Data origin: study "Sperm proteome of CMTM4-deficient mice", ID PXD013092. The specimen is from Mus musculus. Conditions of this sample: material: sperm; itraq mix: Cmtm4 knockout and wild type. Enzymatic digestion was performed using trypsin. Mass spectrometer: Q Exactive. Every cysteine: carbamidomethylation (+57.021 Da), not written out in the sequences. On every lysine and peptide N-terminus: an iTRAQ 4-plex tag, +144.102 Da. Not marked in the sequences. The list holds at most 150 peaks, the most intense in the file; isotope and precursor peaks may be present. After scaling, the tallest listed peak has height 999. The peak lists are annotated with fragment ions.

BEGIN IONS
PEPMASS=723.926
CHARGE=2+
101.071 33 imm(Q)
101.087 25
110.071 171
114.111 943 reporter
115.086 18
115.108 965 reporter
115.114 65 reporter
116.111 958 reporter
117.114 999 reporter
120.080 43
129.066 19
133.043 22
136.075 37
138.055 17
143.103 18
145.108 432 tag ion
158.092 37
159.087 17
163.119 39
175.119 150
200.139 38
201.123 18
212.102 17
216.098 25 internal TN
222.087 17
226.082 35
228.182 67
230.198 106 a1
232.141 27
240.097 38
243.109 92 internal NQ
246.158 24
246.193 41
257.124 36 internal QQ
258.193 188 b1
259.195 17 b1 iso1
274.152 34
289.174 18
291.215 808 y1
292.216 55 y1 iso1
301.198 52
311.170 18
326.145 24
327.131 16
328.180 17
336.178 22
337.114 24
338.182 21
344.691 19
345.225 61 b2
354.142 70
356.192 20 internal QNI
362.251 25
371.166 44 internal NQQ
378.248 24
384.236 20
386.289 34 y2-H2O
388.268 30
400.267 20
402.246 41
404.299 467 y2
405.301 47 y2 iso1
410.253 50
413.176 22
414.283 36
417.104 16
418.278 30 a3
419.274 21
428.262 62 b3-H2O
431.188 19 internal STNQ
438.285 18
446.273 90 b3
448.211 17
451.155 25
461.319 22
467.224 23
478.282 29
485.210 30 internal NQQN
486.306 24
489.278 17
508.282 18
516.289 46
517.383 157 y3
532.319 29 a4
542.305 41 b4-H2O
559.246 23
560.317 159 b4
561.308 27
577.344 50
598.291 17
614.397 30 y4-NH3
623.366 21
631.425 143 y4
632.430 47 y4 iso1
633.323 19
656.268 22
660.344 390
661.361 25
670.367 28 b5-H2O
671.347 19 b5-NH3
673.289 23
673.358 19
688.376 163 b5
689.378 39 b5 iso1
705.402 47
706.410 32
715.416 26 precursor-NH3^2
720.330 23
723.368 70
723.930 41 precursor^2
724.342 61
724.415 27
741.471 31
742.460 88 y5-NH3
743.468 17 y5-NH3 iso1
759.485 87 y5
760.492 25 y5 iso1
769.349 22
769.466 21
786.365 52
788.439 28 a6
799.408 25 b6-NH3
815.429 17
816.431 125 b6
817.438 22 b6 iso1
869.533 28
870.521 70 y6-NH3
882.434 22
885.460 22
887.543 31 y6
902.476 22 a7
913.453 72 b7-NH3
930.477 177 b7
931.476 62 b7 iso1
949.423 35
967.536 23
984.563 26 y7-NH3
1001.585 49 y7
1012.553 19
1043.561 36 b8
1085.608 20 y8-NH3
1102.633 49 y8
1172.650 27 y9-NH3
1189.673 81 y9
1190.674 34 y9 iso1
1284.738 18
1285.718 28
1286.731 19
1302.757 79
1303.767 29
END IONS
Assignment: LSTNQQNILK
Estimated probability: 99%
Modifications: only the fixed ones | Elemental formula: C57[13C]6H111N17[15N]2O19 | Monoisotopic mass: 1445.8446 Da | Share of listed intensity explained: 73% | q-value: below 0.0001 | Protein: Transmembrane protein 33 (Tmem33, Q9CR67) | Residues: 149-158 | Protein's organism: Mus musculus | Observed mass: 1445.837 Da | Order not shown by the fragments: none